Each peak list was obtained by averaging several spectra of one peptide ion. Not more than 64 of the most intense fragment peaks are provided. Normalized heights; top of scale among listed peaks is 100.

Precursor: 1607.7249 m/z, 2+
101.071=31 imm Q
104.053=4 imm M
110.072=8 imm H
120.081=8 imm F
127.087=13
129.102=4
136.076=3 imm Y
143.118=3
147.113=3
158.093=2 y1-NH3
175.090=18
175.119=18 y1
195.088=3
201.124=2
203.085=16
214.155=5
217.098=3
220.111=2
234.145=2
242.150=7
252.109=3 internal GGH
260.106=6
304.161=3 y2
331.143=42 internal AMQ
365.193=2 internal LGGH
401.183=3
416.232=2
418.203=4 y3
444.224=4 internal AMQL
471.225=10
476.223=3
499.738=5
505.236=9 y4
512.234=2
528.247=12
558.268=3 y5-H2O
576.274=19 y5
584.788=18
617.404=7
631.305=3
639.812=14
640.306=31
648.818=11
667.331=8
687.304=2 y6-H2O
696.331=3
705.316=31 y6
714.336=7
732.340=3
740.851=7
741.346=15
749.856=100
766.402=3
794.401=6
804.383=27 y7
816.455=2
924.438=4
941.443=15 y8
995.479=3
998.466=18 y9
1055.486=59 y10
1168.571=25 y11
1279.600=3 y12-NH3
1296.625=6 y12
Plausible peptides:
#1 EAGVPVFGICYGM(ox)QTM(ox)AMQLGGHVEASNER	tentative
#2 EAGVPVFGICYGMQTM(ox)AM(ox)QLGGHVEASNER	speculative
#3 EAGVPVFGICYGM(ox)QTMAM(ox)QLGGHVEASNER	speculative
Same sequence; the site is what is uncertain.

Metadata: Derived from Escherichia coli. Precursors were fragmented using HCD.